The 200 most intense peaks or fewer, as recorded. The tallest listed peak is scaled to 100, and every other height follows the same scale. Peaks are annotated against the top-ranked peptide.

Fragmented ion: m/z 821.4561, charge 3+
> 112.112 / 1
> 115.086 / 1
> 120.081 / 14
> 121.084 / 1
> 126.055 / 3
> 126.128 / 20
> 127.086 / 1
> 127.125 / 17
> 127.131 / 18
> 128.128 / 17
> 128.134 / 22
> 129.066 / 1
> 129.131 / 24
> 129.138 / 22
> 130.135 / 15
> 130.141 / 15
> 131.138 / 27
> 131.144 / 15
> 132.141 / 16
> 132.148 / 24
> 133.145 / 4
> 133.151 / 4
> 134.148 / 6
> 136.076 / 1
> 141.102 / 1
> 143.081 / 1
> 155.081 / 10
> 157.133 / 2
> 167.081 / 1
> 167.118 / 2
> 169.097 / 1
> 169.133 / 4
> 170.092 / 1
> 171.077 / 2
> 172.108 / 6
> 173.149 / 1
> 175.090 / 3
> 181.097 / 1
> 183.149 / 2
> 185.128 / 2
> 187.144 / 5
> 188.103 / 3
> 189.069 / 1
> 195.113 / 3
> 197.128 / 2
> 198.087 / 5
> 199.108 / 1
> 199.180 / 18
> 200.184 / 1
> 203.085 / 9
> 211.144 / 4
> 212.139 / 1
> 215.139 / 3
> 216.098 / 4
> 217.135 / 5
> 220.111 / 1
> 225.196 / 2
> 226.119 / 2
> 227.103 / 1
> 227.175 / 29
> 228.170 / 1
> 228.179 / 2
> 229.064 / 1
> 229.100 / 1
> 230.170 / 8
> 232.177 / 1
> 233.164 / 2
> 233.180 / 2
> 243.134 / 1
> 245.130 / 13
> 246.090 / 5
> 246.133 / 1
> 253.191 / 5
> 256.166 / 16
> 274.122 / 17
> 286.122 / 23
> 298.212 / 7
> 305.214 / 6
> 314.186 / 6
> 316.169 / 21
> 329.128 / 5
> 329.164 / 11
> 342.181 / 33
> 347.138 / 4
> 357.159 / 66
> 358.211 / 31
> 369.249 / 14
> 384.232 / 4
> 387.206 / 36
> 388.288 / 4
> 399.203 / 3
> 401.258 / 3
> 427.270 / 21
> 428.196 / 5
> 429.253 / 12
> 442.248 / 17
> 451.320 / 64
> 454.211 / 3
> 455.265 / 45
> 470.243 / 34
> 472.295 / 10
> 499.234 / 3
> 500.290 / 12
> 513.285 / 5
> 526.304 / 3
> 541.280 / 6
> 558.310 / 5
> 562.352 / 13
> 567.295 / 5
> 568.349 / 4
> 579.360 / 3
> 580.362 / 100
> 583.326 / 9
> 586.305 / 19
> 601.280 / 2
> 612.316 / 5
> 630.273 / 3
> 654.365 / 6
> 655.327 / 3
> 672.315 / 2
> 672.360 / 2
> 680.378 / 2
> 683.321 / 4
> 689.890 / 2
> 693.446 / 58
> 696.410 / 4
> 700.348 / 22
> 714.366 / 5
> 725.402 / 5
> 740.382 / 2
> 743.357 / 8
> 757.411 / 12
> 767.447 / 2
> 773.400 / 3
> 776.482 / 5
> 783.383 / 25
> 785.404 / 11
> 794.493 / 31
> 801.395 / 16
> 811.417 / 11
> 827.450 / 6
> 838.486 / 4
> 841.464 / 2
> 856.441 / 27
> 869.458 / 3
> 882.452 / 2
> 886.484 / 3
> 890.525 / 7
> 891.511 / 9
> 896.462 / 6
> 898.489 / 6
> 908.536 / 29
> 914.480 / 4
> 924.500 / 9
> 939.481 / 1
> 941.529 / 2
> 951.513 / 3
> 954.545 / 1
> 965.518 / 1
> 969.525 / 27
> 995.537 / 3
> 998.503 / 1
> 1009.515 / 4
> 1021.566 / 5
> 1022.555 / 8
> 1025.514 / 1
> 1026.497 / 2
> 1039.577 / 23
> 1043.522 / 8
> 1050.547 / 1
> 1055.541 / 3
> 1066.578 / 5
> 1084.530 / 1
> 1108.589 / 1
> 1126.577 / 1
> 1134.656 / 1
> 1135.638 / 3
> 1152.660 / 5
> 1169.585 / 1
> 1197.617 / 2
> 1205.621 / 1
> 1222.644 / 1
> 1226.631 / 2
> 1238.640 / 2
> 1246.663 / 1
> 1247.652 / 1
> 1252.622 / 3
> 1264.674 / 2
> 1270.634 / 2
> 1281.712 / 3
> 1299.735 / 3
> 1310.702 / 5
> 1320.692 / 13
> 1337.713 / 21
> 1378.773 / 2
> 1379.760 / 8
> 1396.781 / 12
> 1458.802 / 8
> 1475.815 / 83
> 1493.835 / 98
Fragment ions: 451.320 is y1, 580.362 is y2, 693.446 is y3, 794.493 is y4, 908.536 is y5, 1039.577 is y6, 1152.660 is y7, 1299.735 is y8, 1396.781 is y9, 1493.835 is y10, 227.175 is b2, 358.211 is b3, 429.253 is b4, 500.290 is b5, 654.365 is b7, 785.404 is b8, 856.441 is b9, 969.525 is b10, 1066.578 is b11, 1310.702 is b13, 562.352 is y2-H2O, 776.482 is y4-H2O, 890.525 is y5-H2O, 891.511 is y5-NH3, 1021.566 is y6-H2O, 1022.555 is y6-NH3, 1134.656 is y7-H2O, 1135.638 is y7-NH3, 1281.712 is y8-H2O, 1378.773 is y9-H2O, 1379.760 is y9-NH3, 689.890 is y9-H2O^2+, 1475.815 is y10-H2O, 924.500 is y14-H2O^2+, 951.513 is b10-H2O, 199.180 is a2, 401.258 is a4, 472.295 is a5, 757.411 is a8, 941.529 is a10, 115.086 is internal AA-CO, 127.086 is internal PG-CO, 141.102 is internal AP-CO, 143.081 is internal AA, 155.081 is internal PG, 157.133 is internal AI-CO, 167.118 is internal PP-CO, 169.097 is internal AP, 175.090 is internal MA-CO, 183.149 is internal IP-CO, 185.128 is internal AI, 187.144 is internal TL-CO, 188.103 is internal NT-CO, 189.069 is internal GM, 195.113 is internal PP, 197.128 is internal TL-H2O, 198.087 is internal NT-H2O, 203.085 is internal MA, 211.144 is internal IP, 215.139 is internal TL, 216.098 is internal NT, 217.135 is internal LM-CO, 226.119 is internal APG, 243.134 is internal LE, 245.130 is internal LM, 246.090 is internal MN, 274.122 is internal MAA, 286.122 is internal PGM, 316.169 is internal LMA, 329.128 is internal MNT-H2O, 342.181 is internal PPF, 347.138 is internal MNT, 357.159 is internal APGM, 387.206 is internal LMAA, 455.265 is internal IPPF, 470.243 is internal PGMAI, 567.295 is internal PGMAIP, 586.305 is internal PPFIM, 700.348 is internal PPFIMN, 120.081 is Imm-F, 305.214 is cleaved tag, 126.128 is reporter, 127.125 is reporter, 127.131 is reporter, 128.128 is reporter, 128.134 is reporter, 129.131 is reporter, 129.138 is reporter, 130.135 is reporter, 130.141 is reporter, 131.138 is reporter, 131.144 is reporter, 132.141 is reporter, 132.148 is reporter, 133.145 is reporter, 133.151 is reporter, 134.148 is reporter, 121.084 is Imm-F M+1, 200.184 is a2 M+1, 228.179 is b2 M+1, 246.133 is internal LM M+1
Candidate: ILMAAPGMAIPPFIMNTLEK[+304.2071]
P(correct): 0.99
Modifications: a TMTpro tag on K20 | Theoretical neutral mass: 2461.3472 Da | Precursor mass error: -0.3 ppm | Protein: Sideroflexin-1 (Sfxn1, Q63965) | Location: 234-253 | Measured neutral mass: 2461.346 Da

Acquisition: Species sampled: Rattus norvegicus. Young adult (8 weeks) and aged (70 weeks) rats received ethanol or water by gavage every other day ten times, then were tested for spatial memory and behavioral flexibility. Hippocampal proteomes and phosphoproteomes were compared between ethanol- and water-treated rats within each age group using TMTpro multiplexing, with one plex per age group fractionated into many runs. Recorded for this sample: material: hippocampus; time: young adult (8 weeks old at start); tmt mix: ethanol gavage and water gavage rats; fraction: 21. Protease for the digest: trypsin. Instrument: Q Exactive HF.